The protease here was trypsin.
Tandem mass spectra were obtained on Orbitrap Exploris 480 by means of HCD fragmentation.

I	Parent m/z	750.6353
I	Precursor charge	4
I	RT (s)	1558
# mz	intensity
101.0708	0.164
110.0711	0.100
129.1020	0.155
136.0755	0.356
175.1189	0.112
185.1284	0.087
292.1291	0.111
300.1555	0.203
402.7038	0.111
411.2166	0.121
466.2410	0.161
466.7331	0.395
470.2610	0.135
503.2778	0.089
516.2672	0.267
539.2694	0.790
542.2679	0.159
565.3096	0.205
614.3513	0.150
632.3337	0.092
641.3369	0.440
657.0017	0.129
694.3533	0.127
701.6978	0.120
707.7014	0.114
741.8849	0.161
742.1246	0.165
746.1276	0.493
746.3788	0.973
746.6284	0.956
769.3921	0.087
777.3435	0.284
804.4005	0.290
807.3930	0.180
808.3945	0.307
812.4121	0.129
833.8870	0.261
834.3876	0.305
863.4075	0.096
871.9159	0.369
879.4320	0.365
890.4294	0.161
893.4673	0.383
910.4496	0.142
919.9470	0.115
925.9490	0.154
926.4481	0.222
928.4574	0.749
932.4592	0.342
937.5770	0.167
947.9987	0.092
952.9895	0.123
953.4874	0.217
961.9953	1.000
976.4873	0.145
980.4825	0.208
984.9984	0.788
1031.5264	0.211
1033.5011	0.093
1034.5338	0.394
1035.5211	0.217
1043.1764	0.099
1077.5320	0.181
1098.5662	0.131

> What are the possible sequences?
QRQEVYQVLLEQRDHPTANEVYQR (confident, 99%)

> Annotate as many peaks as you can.
961.9953: b15^2
746.3788: precursor-NH3^4
746.6284: precursor-NH3^4 isotope
539.2694: y9^2
984.9984: y16^2
928.4574: y15^2
746.1276: precursor-H2O^4
641.3369: b5
466.7331: b7^2
1034.5338: y17^2
893.4673: b14^2
871.9159: y14^2
879.4320: y7
136.0755: imm Y
932.4592: b7
808.3945: y6
804.4005: b6
516.2672: b8^2
953.4874: b15-NH3^2
1031.5264: b8
980.4825: y8
565.3096: y4
1077.5320: y9
807.3930: y13^2
101.0708: a1
466.2410: y3
542.2679: b4
976.4873: y16-NH3^2
1098.5662: y18^2
812.4121: b20^3
657.0017: y16^3
694.3533: y5
952.9895: b15-H2O^2
919.9470: y15-NH3^2
707.7014: b17^3
175.1189: y1
402.7038: b6^2
292.1291: internal YQ
110.0711: imm H
863.4075: y14-NH3^2
769.3921: b19^3

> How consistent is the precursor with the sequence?
Computed m/z 750.6325, giving +3.7 ppm error.